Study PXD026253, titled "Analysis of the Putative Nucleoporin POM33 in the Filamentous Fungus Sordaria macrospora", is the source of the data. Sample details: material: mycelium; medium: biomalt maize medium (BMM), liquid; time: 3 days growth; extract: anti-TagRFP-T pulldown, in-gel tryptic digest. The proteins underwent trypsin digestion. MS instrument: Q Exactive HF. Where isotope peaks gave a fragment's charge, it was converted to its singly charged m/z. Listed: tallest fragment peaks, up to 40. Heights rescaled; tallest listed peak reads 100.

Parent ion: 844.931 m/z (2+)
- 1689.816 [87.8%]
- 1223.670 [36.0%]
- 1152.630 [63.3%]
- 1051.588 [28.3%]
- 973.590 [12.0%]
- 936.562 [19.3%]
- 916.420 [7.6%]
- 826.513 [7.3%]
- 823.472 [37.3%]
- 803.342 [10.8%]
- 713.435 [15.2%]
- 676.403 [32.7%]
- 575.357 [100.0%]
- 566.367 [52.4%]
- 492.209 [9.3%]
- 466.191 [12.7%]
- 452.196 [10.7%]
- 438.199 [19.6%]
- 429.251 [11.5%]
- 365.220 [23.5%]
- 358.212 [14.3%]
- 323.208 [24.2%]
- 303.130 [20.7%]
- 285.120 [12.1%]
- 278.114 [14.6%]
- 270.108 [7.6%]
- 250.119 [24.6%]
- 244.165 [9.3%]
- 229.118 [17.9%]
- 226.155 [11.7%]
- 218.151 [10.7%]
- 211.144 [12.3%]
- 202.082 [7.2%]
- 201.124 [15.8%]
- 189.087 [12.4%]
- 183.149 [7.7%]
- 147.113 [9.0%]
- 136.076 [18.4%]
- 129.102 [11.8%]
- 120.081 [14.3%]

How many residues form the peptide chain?
Number of residues: 15.

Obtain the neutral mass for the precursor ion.
Mass (neutral) 1687.847 Da, computed as (m/z − 1.00728) × 2.

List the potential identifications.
{"TSNYATDIFTPLFAK": "confident, 99%"}

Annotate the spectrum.
- 120.081: imm F
- 129.102: y1-H2O
- 136.076: imm Y
- 147.113: y1
- 183.149: internal PL-CO
- 189.087: b2
- 201.124: y2-NH3
- 202.082: internal SN
- 211.144: internal PL
- 218.151: y2
- 229.118: internal DI
- 250.119: internal NY-CO
- 278.114: internal NY
- 285.120: b3-H2O
- 303.130: b3
- 358.212: internal PLF
- 365.220: y3
- 429.251: internal PLFA
- 438.199: a4
- 466.191: b4
- 575.357: y5
- 676.403: y6
- 823.472: y7
- 936.562: y8
- 1051.588: y9
- 1152.630: y10
- 1223.670: y11